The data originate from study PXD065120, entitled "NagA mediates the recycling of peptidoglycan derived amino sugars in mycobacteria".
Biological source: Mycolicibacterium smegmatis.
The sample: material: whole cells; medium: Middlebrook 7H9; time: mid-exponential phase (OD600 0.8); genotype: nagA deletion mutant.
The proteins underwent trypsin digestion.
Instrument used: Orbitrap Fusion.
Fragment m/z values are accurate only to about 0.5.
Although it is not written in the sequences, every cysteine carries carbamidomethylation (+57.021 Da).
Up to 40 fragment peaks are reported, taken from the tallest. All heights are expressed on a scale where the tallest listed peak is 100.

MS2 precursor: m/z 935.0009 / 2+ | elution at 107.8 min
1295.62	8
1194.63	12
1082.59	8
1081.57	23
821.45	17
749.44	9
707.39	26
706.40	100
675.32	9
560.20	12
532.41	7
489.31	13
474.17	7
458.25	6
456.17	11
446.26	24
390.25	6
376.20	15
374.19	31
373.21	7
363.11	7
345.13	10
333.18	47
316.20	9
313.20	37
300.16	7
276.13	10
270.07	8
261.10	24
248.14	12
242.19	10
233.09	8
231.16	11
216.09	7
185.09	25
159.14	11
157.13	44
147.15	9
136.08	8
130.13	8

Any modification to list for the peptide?
None.

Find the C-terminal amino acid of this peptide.
Lysine (K).

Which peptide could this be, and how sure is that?
AIQFNTLFLDPYLWK
P(correct): 99%

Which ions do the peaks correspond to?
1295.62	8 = y10
1194.63	12 = y9
1082.59	8 = y8+i
1081.57	23 = y8
821.45	17 = y6
749.44	9 = unassigned
707.39	26 = y5+i
706.40	100 = y5
675.32	9 = b6
560.20	12 = unassigned
532.41	7 = y8-H2O(2+)
489.31	13 = unassigned
474.17	7 = unassigned
458.25	6 = unassigned
456.17	11 = unassigned
446.26	24 = y3
390.25	6 = unassigned
376.20	15 = unassigned
374.19	31 = unassigned
373.21	7 = unassigned
363.11	7 = unassigned
345.13	10 = unassigned
333.18	47 = y2
316.20	9 = y2-NH3
313.20	37 = b3
300.16	7 = unassigned
276.13	10 = unassigned
270.07	8 = unassigned
261.10	24 = unassigned
248.14	12 = unassigned
242.19	10 = unassigned
233.09	8 = unassigned
231.16	11 = unassigned
216.09	7 = unassigned
185.09	25 = b2
159.14	11 = imm. W
157.13	44 = a2
147.15	9 = y1
136.08	8 = imm. Y
130.13	8 = y1-NH3

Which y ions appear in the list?
y1, y2, y3, y5, y6, y8, y9 and y10.

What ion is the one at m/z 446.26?
The peak at m/z 446.26 belongs to y3, i.e. the last 3 residues (LWK), charge 1+.

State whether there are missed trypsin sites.
No site was missed.